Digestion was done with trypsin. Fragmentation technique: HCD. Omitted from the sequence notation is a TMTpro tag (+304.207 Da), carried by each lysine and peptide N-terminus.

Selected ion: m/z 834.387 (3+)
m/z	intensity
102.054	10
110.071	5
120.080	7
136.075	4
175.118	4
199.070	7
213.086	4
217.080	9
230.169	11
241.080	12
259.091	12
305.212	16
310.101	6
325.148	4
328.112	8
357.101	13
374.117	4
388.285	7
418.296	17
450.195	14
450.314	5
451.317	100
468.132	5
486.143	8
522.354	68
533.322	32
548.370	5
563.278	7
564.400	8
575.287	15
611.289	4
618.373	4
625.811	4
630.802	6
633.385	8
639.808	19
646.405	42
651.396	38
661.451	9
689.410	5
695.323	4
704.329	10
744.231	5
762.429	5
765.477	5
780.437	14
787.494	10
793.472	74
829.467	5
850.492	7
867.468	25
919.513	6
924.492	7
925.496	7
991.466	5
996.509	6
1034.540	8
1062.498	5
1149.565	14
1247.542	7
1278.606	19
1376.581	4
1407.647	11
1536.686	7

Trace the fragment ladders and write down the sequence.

For precursor m/z 834.387 and charge 3+: neutral mass 2500.139 Da.

y series (read from the C-terminus; start 19.018, water plus a proton):
y1 451.317: +432.299 = K(+304.21)
y2 522.354: +71.037 = A
y3 651.396: +129.042 = E
y4 780.437: +129.041 = E
y5 867.468: +87.031 = S
y6 996.509: +129.041 = E
The whole peptide (MH+) lies 1504.64 above the last y ion, matching a stretch of undetermined residues

The b-ion series, read from the N-terminus, with a start of 1.007 (one proton):
b1 418.296: +417.289 = L/I with the terminal +304.21
b2 533.322: +115.026 = D
b3 646.405: +113.083 = L/I
b4 793.472: +147.067 = F
b5 850.492: +57.020 = G
b? 1247.542: +397.050 = a stretch of undetermined residues
b? 1376.581: +129.039 = E

b 1376.581 plus y 996.509 differs from the neutral mass plus two protons by 129.06 = E

Result: LDLFG(397.050 Da)EEESEEAK, incomplete where a mass is shown. Each L may be isoleucine.

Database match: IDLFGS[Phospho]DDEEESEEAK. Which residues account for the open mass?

The gap of 397.050 is S[Phospho]DD, calculated 397.052.
Peptide mass: 2500.139 Da (calculated).

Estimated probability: 0.99
Identified fragments:
- immonium E, 102.054
- immonium F, 120.080
- internal-ES-18, 199.070
- internal-ES, 217.080
- internal-EE-18, 241.080
- internal-EE, 259.091
- tag ion, 305.212
- internal-DEE, 374.117
- b1, 418.296
- y1, 451.317
- y2, 522.354
- b2, 533.322
- y7^2+, 563.278
- y3-18, 633.385
- b3, 646.405
- y3, 651.396
- y4-18, 762.429
- a4, 765.477
- y4, 780.437
- b4, 793.472
- b5, 850.492
- y5, 867.468
- b6-98, 919.513
- y6, 996.509
- b7-98, 1034.540
- b8-98, 1149.565
- b8, 1247.542
- b9-98, 1278.606
- b9, 1376.581
- b10-98, 1407.647
- b11-98, 1536.686